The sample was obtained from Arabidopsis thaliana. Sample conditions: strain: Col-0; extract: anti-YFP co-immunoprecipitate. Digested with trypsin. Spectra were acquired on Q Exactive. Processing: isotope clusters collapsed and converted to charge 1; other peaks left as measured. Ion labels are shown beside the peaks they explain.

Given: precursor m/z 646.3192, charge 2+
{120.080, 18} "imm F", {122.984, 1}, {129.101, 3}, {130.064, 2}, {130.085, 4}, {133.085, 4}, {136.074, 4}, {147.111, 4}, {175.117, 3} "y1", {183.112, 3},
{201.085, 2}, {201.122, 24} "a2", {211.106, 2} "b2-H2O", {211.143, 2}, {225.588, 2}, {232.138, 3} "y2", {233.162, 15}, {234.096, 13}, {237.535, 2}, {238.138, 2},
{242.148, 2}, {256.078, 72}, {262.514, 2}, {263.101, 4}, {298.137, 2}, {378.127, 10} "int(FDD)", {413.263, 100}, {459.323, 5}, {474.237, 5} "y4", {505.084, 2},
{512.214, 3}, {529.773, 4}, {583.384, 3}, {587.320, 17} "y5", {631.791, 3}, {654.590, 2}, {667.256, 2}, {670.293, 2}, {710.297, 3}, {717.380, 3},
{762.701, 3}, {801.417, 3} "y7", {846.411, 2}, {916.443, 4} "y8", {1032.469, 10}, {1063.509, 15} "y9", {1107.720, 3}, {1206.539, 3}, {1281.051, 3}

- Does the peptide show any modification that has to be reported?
  No modification to report.

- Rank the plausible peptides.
  EVFDDVLNQGR [0.99]

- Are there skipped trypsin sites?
  None present.

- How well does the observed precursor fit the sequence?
  The calculated value is m/z 646.3175, and the resulting error is +2.6 ppm.

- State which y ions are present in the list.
  y1, y2, y4, y5, y7, y8 and y9.